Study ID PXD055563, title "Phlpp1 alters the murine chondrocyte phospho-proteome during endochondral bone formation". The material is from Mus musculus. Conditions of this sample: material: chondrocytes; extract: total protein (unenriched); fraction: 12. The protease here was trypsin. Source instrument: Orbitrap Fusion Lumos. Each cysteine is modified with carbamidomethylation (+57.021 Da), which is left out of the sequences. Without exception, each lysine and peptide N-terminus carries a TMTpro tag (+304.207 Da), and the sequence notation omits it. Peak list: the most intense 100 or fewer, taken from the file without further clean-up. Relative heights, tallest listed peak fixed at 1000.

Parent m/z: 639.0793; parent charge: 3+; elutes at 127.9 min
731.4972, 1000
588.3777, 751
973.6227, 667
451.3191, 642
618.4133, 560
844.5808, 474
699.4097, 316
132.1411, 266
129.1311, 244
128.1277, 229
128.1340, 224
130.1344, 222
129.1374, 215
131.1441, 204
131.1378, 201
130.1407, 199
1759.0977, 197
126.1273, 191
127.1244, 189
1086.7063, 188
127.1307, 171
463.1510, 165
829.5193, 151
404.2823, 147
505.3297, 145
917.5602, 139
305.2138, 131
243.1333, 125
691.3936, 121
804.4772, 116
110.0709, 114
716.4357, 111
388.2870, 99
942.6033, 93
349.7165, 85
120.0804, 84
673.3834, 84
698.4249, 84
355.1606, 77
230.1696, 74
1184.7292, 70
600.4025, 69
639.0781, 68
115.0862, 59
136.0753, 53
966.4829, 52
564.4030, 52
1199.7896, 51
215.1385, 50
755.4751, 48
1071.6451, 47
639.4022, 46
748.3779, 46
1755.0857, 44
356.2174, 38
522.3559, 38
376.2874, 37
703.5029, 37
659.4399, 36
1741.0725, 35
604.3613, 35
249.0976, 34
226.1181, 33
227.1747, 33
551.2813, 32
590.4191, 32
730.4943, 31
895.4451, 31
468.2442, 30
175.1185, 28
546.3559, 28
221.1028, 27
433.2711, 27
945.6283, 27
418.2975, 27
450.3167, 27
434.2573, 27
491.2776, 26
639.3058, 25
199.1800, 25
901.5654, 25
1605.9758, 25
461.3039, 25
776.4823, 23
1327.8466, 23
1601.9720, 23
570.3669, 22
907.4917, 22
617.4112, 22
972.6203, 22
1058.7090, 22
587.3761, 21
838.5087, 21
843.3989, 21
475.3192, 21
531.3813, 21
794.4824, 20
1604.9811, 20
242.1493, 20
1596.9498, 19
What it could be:
  VTLILELLQHK [almost certain]
Calculated monoisotopic mass: 1914.2163 Da | Precursor mass error: -0.1 ppm | Share of listed intensity explained: 78% | Bonds covered: 10 of 10 | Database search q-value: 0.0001 | Order taken from the database: none
Peak assignments: 110.0709 is Imm-H, 126.1273 is reporter ion, 127.1244 is reporter ion, 127.1307 is reporter ion, 128.1277 is reporter ion, 128.1340 is reporter ion, 129.1311 is reporter ion, 129.1374 is reporter ion, 130.1344 is reporter ion, 130.1407 is reporter ion, 131.1378 is reporter ion, 131.1441 is reporter ion, 132.1411 is reporter ion, 199.1800 is int LI-CO, 215.1385 is int TL, 227.1747 is int LI, 242.1493 is int LQ, 243.1333 is int LE, 305.2138 is tag ion, 356.2174 is int ILE, 376.2874 is a(1)+, 404.2823 is b(1)+, 451.3191 is y(1)+, 505.3297 is b(2)+, 570.3669 is y(2)-H2O+, 588.3777 is y(2)+, 590.4191 is a(3)+, 600.4025 is b(3)-H2O+, 618.4133 is b(3)+, 639.0781 is precursor+++, 698.4249 is y(3)-H2O+, 699.4097 is y(3)-NH3+, 703.5029 is a(4)+, 716.4357 is y(3)+, 731.4972 is b(4)+, 829.5193 is y(4)+, 844.5808 is b(5)+, 942.6033 is y(5)+, 945.6283 is a(6)+, 973.6227 is b(6)+, 1058.7090 is a(7)+, 1071.6451 is y(6)+, 1086.7063 is b(7)+, 1184.7292 is y(7)+, 1199.7896 is b(8)+, 1327.8466 is b(9)+